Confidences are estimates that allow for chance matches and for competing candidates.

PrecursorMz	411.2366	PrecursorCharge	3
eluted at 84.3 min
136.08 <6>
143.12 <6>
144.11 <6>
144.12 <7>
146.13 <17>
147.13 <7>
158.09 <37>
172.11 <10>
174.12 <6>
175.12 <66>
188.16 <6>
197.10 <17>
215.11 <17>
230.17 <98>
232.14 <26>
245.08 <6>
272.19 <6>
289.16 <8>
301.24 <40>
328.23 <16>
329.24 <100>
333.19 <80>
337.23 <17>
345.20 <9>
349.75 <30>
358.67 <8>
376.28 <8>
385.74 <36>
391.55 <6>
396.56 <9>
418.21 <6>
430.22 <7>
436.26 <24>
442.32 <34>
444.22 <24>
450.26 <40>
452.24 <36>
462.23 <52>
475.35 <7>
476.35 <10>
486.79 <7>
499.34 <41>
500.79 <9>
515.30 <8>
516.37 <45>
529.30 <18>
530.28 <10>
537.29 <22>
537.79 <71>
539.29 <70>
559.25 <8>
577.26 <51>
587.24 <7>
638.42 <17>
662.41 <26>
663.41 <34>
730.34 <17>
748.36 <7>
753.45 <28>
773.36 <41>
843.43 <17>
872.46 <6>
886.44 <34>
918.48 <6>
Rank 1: [TMT6plex]-VLGRDETGR
Reliability: very high
PTMs: a TMT 6/10/11-plex tag on the N-terminus | Chemical formula: C48[13C]4H91N16[15N]O17 | Mass error: -0.3 ppm | Share of listed intensity explained: 62% | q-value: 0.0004 | From protein: Tenascin-X (TNXB, P22105) | Residues: 968-976 | Stretches of unproven order: none
Annotated peaks:
175.12 → y1 +R
232.14 → y2 +G
333.19 → y3 +T
462.23 → y4 +E
577.26 → y5 +D
452.24 → y8 2+ +LGR
329.24 → b1 +[TMT6plex]-V
442.32 → b2 +L
499.34 → b3 +G
328.23 → b4 2+ +R
385.74 → b5 2+ +D
450.26 → b6 2+ +E
500.79 → b7 2+ +T
529.30 → b8 2+ +G
158.09 → y1-NH3
215.11 → y2-NH3
444.22 → y4-H2O
559.25 → y5-H2O
358.67 → y6-NH3 2+
773.36 → y7-NH3
886.44 → y8-NH3
638.42 → b4-NH3
753.45 → b5-NH3
301.24 → a1
245.08 → int(DE)
230.17 → cleaved tag

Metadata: Derived from Homo sapiens. The sample: material: lung tissue; clinical group: never-smoker lung adenocarcinoma without EGFR or ALK alteration; extract: tryptic peptides, high-pH reversed-phase fraction, global proteome; fraction: 13. Digestion protease: trypsin. For these measurements the instrument was Q Exactive and fragmentation was done by HCD.